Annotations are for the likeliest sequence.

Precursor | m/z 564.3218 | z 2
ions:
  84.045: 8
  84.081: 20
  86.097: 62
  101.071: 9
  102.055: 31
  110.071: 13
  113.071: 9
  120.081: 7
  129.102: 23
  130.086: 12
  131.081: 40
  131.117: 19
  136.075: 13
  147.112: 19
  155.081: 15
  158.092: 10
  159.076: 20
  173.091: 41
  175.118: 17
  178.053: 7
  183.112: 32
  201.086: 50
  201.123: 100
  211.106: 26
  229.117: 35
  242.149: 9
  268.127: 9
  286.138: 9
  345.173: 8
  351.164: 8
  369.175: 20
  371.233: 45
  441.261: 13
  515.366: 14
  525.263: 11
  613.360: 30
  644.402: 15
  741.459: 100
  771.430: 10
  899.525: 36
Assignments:
147.112 y1 +K
515.366 y4 +VLR
644.402 y5 +E
741.459 y6 +P
371.233 y6^2
899.525 y8 +GT
229.117 b2 +EV
286.138 b3 +G
129.102 y1-H2O
130.086 y1-NH3
441.261 y8-H2O^2
211.106 b2-H2O
268.127 b3-H2O
369.175 b4-H2O
102.055 a1
201.123 a2
131.081 internal GT-CO
159.076 internal GT
84.045 imm E-H2O
84.081 imm K-NH3
86.097 imm L/I
Candidate sequences:
  EVGTPEVLRK [0.99]
Mods: none
Chemical formula: C49H86N14O16
Mass error: -4.9 ppm
Protein: Bifunctional uridylyltransferase/uridylyl-removing enzyme (glnD, A0A0K2GAR8)
Protein's organism: Nitrospira moscoviensis
Residues whose order the peaks leave open: E1-V2, V7-R9

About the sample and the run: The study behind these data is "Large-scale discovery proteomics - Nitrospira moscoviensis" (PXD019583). Species: Nitrospira moscoviensis. Sample details: run type: fraction series; strain: M-1; genome: NZ_CP011801.1; material: cells; medium: NOB mineral salts medium with nitrite; setting: membrane bioreactor, steady state; extract: soluble protein fraction, high pH reversed-phase fractionated; fraction: high pH fraction 2. The protease used was trypsin. Spectrometer: Q Exactive.